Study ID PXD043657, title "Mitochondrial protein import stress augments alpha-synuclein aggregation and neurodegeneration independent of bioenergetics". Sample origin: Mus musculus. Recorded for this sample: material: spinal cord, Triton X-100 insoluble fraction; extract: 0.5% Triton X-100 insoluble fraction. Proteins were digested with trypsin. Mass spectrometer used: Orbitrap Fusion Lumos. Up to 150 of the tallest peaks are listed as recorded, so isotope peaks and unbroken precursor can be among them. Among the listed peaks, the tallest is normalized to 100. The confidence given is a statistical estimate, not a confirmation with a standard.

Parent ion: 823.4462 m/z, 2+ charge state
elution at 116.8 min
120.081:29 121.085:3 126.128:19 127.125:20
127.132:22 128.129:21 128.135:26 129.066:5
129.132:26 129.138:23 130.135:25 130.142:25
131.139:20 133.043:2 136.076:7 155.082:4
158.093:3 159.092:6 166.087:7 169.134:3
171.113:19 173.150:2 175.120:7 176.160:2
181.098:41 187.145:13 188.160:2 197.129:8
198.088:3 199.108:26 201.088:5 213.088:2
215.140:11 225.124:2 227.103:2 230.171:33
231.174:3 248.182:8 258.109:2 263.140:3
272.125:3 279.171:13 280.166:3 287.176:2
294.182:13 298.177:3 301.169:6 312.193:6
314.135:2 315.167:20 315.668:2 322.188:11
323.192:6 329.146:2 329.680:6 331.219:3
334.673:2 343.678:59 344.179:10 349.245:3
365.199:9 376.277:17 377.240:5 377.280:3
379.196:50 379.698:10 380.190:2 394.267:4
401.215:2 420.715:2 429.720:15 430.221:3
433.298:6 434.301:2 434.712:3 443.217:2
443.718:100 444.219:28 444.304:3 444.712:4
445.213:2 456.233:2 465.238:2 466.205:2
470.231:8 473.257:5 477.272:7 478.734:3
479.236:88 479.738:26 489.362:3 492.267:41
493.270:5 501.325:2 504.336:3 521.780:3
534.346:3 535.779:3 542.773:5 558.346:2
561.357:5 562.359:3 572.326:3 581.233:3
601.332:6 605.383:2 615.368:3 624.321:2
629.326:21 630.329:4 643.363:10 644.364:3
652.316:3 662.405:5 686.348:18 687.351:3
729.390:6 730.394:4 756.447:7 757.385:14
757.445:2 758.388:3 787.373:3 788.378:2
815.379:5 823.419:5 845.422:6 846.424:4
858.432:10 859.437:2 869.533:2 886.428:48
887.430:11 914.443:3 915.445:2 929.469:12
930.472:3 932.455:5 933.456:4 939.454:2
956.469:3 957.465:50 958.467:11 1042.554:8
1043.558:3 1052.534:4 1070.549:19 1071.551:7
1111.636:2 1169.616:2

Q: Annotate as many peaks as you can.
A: 166.087 -> y1, 279.171 -> y2, 477.272 -> y4, 377.240 -> b1, 492.267 -> b2, 629.326 -> b3, 686.348 -> b4, 757.385 -> b5, 886.428 -> b6, 443.718 -> b6²⁺, 957.465 -> b7, 479.236 -> b7²⁺, 1070.549 -> b8, 535.779 -> b8²⁺, 1169.616 -> b9, 434.712 -> b6-H2O²⁺, 939.454 -> b7-H2O, 470.231 -> b7-H2O²⁺, 1052.534 -> b8-H2O, 349.245 -> a1, 601.332 -> a3, 729.390 -> a5, 858.432 -> a6, 929.469 -> a7, 1042.554 -> a8, 129.066 -> int GA, 169.134 -> int VP-CO, 171.113 -> int PT-CO, 181.098 -> int PT-H2O, 187.145 -> int TL-CO, 197.129 -> int VP, 199.108 -> int PT, 201.088 -> int AE, 215.140 -> int TL, 258.109 -> int GAE, 272.125 -> int AEA, 280.166 -> int VPT-H2O, 294.182 -> int PTL-H2O, 298.177 -> int VPT, 312.193 -> int PTL, 329.146 -> int GAEA, 120.081 -> Imm-F, 230.171 -> whole tag, 126.128 -> reporter ion, 127.125 -> reporter ion, 127.132 -> reporter ion, 128.129 -> reporter ion, 128.135 -> reporter ion, 129.132 -> reporter ion, 129.138 -> reporter ion, 130.135 -> reporter ion, 130.142 -> reporter ion, 131.139 -> reporter ion, 121.085 -> Imm-F+i, 231.174 -> whole tag+i, 444.219 -> b6²⁺+i, 479.738 -> b7²⁺+i, 493.270 -> b2+i, 630.329 -> b3+i, 687.351 -> b4+i, 730.394 -> a5+i, 758.388 -> b5+i, 859.437 -> a6+i, 887.430 -> b6+i, 930.472 -> a7+i, 958.467 -> b7+i, 1043.558 -> a8+i, 1071.551 -> b8+i

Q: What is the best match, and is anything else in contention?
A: [TMT6plex]-FDHGAEAIVPTLF
Confidence: 99%

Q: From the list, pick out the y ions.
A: y1, y2 and y4.

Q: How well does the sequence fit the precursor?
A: Theoretical m/z 823.4430; mass error +3.9 ppm.